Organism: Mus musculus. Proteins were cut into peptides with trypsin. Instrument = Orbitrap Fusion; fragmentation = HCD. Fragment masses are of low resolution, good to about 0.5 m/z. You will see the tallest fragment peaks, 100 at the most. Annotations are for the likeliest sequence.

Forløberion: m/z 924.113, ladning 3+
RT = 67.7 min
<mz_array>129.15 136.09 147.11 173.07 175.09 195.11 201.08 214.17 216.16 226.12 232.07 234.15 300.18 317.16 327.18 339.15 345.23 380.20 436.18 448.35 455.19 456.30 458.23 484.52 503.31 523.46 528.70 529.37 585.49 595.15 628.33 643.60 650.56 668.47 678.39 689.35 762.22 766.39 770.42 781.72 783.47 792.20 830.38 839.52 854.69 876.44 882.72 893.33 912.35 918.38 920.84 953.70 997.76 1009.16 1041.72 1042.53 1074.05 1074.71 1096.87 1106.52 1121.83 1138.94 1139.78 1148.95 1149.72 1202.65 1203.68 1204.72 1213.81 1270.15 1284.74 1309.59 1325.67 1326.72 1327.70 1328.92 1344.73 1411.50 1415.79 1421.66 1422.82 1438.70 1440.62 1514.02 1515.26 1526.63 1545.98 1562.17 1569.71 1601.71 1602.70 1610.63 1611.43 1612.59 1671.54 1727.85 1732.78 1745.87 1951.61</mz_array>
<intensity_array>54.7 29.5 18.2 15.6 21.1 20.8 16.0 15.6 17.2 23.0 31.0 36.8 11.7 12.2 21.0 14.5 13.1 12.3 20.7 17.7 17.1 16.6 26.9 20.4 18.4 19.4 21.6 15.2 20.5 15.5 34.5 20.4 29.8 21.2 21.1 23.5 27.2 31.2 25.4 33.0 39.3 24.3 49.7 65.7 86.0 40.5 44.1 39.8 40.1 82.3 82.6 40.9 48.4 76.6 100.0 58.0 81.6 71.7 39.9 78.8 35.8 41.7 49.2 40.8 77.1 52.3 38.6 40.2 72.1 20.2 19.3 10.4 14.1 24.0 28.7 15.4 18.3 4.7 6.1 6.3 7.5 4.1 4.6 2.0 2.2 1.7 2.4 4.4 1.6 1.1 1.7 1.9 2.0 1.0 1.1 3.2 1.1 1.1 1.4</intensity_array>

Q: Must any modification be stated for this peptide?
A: No modification to report.

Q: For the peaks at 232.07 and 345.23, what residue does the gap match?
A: A residue mass of 113.08, that of leucine or isoleucine (L/I), matches the observed gap of 113.16.

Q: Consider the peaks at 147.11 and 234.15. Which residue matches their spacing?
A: The observed gap, 87.04, agrees with the residue mass of serine (S), 87.03.

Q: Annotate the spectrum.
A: {"1041.72": "y18++", "918.38": "p-H2O+++", "1213.81": "y21++", "839.52": "y7", "129.15": "y1-H2O", "997.76": "y17++", "1148.95": "y20++", "876.44": "y23+++", "234.15": "y2", "766.39": "y20+++", "232.07": "b3", "689.35": "b7", "678.39": "b13++", "327.18": "b4-H2O", "585.49": "y10++", "484.52": "y8++", "1270.15": "y22++", "1284.74": "y11", "147.11": "y1", "448.35": "y4", "216.16": "y2-H2O", "173.07": "b4++", "214.17": "b3-H2O", "595.15": "y5", "345.23": "b4", "317.16": "a4", "1415.79": "y12", "1727.85": "y15-NH3", "1601.71": "b15"}

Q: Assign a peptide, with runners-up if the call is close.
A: SGSLESQSHLLSEMDSDKPFFTLSK [0.99]

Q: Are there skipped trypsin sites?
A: Count: 0.

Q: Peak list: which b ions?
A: b3, b4, b7, b13 and b15.

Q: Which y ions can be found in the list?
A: y1, y2, y4, y5, y7, y8, y10, y11, y12, y17, y18, y20, y21, y22 and y23.